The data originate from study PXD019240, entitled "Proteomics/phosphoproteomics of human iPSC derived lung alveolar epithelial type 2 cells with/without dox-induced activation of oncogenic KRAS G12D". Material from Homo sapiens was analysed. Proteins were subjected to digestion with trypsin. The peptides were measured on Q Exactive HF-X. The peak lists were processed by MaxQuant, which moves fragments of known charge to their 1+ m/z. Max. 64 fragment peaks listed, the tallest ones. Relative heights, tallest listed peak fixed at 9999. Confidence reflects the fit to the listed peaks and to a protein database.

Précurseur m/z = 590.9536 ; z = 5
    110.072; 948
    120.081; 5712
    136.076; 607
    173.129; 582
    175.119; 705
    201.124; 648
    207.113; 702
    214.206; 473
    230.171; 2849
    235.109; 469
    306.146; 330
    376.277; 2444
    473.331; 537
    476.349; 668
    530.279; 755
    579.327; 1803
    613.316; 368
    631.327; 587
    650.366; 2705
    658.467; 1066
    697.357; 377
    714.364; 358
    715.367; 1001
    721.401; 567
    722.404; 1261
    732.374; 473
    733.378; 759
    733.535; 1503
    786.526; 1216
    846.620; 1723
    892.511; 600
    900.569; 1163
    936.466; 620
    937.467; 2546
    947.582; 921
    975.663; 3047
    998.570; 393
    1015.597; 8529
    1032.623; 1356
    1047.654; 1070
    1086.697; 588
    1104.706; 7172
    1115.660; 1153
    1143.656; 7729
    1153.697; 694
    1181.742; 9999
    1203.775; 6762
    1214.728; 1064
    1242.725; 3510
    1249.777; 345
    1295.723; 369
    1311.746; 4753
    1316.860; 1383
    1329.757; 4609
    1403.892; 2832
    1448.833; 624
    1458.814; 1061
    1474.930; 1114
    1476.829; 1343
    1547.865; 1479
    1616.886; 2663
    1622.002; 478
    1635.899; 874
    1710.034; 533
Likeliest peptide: [+229.1629]-AK[+229.1629]QNDQVSFASLVEELK[+229.1629]K[+229.1629] (0.99)
Formula: C121[13C]16H228N28[15N]4O38 | Cleavages seen: 16 of 17 | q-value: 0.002 | Organism: Homo sapiens
Assignments: 376.277 (y1) | 733.535 (y2) | 846.620 (y3) | 975.663 (y4) | 1104.706 (y5) | 1203.775 (y6) | 1316.860 (y7) | 1403.892 (y8) | 1474.930 (y9) | 1622.002 (y10) | 658.467 (b2) | 786.526 (b3) | 900.569 (b4) | 1015.597 (b5) | 1143.656 (b6) | 1242.725 (b7) | 1329.757 (b8) | 1476.829 (b9) | 1547.865 (b10) | 1086.697 (y5-H2O) | 998.570 (b5-NH3) | 1311.746 (b8-H2O) | 1458.814 (b9-H2O) | 1616.886 (b11-H2O) | 1115.660 (a6) | 1214.728 (a7) | 1448.833 (a9) | 173.129 (int SL-CO) | 201.124 (int SL) | 207.113 (int SF-CO) | 235.109 (int SF) | 306.146 (int SFA) | 120.081 (immonium F) | 230.171 (tag ion)